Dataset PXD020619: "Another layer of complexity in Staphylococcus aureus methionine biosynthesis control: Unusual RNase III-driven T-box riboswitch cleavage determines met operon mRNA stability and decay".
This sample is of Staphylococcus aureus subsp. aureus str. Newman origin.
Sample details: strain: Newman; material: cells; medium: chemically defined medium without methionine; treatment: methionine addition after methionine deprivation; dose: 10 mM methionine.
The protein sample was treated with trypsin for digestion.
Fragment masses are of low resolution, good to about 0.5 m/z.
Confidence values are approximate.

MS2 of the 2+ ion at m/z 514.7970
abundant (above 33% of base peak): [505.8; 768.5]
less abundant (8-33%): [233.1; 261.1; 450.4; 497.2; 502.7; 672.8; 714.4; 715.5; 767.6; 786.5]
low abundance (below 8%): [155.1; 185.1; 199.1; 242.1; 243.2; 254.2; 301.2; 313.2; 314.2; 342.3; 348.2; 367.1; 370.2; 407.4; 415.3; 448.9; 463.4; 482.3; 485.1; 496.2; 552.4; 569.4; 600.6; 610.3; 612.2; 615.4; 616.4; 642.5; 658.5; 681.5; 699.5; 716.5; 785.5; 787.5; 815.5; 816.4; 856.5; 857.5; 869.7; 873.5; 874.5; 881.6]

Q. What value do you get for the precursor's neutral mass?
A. 1027.579 Da; that is (m/z − 1.00728) times 2.

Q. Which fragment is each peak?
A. 155.1 y1 +K(+8.01), 254.2 y2 +V, 552.4 y5 +GQI, 681.5 y6 +E, 768.5 y7 +S, 261.1 b2 +FL, 348.2 b3 +S, 874.5 b8, 856.5 b8-H2O, 233.1 a2, 505.8 p-H2O++

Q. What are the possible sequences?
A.
#1 FLSEGQIVK(+8.01) (99%)